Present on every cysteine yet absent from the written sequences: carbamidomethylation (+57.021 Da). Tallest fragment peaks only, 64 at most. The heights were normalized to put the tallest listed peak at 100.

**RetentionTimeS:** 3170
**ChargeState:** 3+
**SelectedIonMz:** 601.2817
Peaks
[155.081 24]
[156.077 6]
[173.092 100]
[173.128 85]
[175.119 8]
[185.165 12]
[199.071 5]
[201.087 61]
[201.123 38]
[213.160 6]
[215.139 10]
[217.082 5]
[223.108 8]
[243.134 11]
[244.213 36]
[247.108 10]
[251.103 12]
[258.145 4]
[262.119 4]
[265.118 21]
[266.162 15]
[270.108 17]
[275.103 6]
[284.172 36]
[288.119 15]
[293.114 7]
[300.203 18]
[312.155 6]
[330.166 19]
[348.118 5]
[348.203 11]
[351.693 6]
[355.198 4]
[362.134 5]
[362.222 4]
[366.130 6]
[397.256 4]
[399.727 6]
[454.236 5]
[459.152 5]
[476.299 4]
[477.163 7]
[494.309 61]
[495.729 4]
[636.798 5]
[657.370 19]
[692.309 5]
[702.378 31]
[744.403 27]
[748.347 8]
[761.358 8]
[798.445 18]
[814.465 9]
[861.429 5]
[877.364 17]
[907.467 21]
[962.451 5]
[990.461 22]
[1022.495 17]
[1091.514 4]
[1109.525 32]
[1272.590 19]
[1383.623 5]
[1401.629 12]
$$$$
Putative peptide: AESIEYSDYSYPIHK
Conf.: very high
Mods: none; Molecular formula: C82H116N18O28; Calculated mass: 1800.8206 Da; Mass error: +1.5 ppm; Explained intensity: 73%; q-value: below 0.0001; Protein's organism: Entamoeba histolytica; Precursor neutral mass: 1800.823 Da; Residues the ladder does not order: A1-E2, H14-K15
Peak assignments: 173.092 is a2; 173.128 is internal SI-CO; 199.071 is internal ES-H2O; 201.087 is b2; 201.123 is internal SI; 215.139 is internal IE-CO; 217.082 is internal ES; 223.108 is internal YS-CO; 243.134 is internal IE; 251.103 is internal YS; 265.118 is internal EY-CO; 266.162 is y2-H2O; 270.108 is b3-H2O; 275.103 is internal EY-H2O; 284.172 is y2; 288.119 is b3; 293.114 is internal EY; 312.155 is internal ESI-H2O; 330.166 is internal ESI; 348.118 is internal YSD-H2O; 348.203 is internal PIH; 366.130 is internal YSD; 397.256 is y3; 454.236 is y7²⁺; 476.299 is y4-H2O; 494.309 is y4; 636.798 is y10²⁺; 657.370 is y5; 692.309 is y11-H2O²⁺; 744.403 is y6; 877.364 is b8-H2O; 907.467 is y7; 1022.495 is y8; 1091.514 is y9-H2O; 1109.525 is y9; 1272.590 is y10; 1383.623 is y11-H2O; 1401.629 is y11

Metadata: Taxon: Entamoeba histolytica HM-1:IMSS. Digestion of the proteins employed trypsin. Run on Orbitrap Fusion Lumos.